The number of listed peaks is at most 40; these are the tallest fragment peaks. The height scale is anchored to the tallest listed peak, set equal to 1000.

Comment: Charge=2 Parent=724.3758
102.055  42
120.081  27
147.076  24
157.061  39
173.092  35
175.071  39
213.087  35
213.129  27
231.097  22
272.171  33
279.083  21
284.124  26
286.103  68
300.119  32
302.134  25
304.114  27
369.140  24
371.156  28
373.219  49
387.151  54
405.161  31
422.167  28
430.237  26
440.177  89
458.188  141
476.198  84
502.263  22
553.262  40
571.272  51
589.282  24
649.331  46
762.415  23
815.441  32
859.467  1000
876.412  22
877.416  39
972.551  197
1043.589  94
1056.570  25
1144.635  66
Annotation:
imm E 102.055
imm F 120.081
a2+ 147.076
b2-H2O+ 157.061
int. TA 173.092
b2+ 175.071
int. ET-H2O 213.087
int. ET 231.097
y2+ 272.171
int. ETA-H2O 284.124
b3-H2O+ 286.103
int. ETA 302.134
b3+ 304.114
y3+ 373.219
b4-H2O+ 387.151
b4+ 405.161
y7++ 430.237
b5-H2O+ 458.188
b5+ 476.198
y4+ 502.263
b6-H2O+ 571.272
b6+ 589.282
y5+ 649.331
y6+ 762.415
y7+ 859.467
y8+ 972.551
y9+ 1043.589
y10+ 1144.635
Plausible peptides:
* SSETALPLFETPR [99%]
Modifications: none | Precursor mass error: +1.1 ppm | Explained intensity: 85% | Cleavages seen: 10 of 12 | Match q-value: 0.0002 | Source protein: Flagellar L-ring protein (flgH, Q5ZW65) | Position in protein: 55-67 | Cleavage: one end was not made by the enzyme | Order taken from the database: P12-R13

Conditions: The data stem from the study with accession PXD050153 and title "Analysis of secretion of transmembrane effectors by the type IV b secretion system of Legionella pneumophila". The analysed material came from Legionella pneumophila. The digestion used trypsin. Peptides were fragmented with HCD and the spectra were recorded on Q Exactive.